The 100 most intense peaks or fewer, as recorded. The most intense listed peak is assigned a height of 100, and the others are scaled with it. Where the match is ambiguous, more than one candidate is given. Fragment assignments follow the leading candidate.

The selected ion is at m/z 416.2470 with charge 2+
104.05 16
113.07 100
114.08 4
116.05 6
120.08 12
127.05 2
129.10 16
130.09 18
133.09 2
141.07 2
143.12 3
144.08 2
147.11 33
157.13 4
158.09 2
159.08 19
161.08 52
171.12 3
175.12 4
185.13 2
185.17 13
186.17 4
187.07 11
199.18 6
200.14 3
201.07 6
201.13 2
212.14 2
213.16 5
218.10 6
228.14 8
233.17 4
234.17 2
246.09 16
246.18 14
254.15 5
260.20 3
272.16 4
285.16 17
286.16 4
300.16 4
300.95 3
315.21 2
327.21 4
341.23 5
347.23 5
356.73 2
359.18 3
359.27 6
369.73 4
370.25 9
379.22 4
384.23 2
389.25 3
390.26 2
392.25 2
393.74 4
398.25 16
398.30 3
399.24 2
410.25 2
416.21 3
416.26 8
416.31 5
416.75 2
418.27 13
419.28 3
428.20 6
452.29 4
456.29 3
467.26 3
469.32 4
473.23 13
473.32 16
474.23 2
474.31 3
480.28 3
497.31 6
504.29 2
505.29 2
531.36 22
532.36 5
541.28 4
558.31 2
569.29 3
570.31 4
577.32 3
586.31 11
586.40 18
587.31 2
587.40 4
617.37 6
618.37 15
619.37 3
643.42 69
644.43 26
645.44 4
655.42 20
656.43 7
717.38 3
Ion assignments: 147.11 (y1) | 246.18 (y2) | 359.27 (y3) | 473.32 (y4) | 586.40 (y5) | 643.42 (y6) | 246.09 (b2) | 359.18 (b3) | 473.23 (b4) | 586.31 (b5) | 129.10 (y1-H2O) | 130.09 (y1-NH3) | 456.29 (y4-NH3) | 161.08 (a1) | 218.10 (a2) | 558.31 (a5) | 285.16 (GLN internal) | 327.21 (NLV internal) | 341.23 (LNL internal) | 398.25 (GLNL internal) | 104.05 (M immonium) | 286.16 (GLN internal+i) | 474.23 (b4+i) | 587.31 (b5+i) | 587.40 (y5+i)
Best candidate: (cam)-MGLNLVK (confidence 0.85)
Mods: carbamidomethylation on the N-terminus
Precursor mass error: +13.3 ppm
Matched intensity: 43%
From protein: Decarboxylating 6-phosphogluconate dehydrogenase (gnd, A0AB35G114)
Position in protein: 11-17
Precursor neutral mass: 830.479 Da
Stretches of unproven order: none

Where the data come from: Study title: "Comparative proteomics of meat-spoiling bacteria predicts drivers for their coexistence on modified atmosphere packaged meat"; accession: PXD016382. Experimental condition: material: bacterial cells; medium: meat simulation medium; time: exponential growth phase. Protease for the digest: trypsin. Mass spectrometer Q Exactive HF-X, fragmentation HCD.